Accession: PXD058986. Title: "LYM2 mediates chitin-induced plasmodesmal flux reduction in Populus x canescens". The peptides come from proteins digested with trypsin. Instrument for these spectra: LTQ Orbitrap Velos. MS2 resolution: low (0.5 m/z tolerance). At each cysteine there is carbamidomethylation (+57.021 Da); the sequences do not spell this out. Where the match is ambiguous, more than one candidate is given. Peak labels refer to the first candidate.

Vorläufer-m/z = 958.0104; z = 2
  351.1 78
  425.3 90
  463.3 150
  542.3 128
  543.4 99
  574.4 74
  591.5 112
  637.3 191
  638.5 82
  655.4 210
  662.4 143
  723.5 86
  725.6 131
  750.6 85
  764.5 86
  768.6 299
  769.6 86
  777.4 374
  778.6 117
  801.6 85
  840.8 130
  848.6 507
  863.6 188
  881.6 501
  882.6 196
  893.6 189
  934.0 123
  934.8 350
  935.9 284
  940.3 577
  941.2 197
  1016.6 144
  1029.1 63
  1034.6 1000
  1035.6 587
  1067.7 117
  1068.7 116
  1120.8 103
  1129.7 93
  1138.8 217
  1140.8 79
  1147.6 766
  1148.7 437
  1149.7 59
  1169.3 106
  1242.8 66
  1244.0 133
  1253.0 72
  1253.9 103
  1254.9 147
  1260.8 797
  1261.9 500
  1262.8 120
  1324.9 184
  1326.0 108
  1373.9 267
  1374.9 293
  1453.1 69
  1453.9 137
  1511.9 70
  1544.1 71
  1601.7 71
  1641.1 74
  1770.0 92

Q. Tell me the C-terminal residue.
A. Lysine, written K.

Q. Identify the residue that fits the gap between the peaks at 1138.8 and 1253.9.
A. The interval measures 115.1 and matches aspartate (D), residue mass 115.0.

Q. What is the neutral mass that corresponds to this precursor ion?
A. 1914.006 Da, from (m/z − 1.00728) × 2.

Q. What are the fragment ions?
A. 463.3 is y5; 591.5 is y6 +Q; 662.4 is y7 +A; 777.4 is y8 +D; 848.6 is y9 +A; 1034.6 is y11 +AD; 1147.6 is y12 +L; 1260.8 is y13 +L; 1373.9 is y14 +I; 1544.1 is y16 +GL; 542.3 is b7; 655.4 is b8 +I; 768.6 is b9 +L; 881.6 is b10 +L; 1067.7 is b12 +AD; 1138.8 is b13 +A; 1253.9 is b14 +D; 1324.9 is b15 +A; 1453.1 is b16 +Q; 1641.1 is b18 +TS; 1016.6 is y11-H2O; 1129.7 is y12-H2O; 1242.8 is y13-H2O; 637.3 is b8-H2O; 750.6 is b9-H2O; 863.6 is b10-H2O; 934.8 is b11-H2O; 1120.8 is b13-H2O; 638.5 is b8-H2O M+1; 769.6 is b9 M+1; 882.6 is b10 M+1; 1035.6 is y11 M+1; 1148.7 is y12 M+1; 1261.9 is y13 M+1; 1326.0 is b15 M+1

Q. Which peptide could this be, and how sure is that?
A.
1. GVSAGGLILLADADAQTSGAK, 0.99

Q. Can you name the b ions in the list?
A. b7, b8, b9, b10, b12, b13, b14, b15, b16 and b18.

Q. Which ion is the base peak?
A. m/z 1034.6 is labelled y11, which refers to the last 11 residues (ADADAQTSGAK), charge 1+.

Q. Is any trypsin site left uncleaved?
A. Count: 0.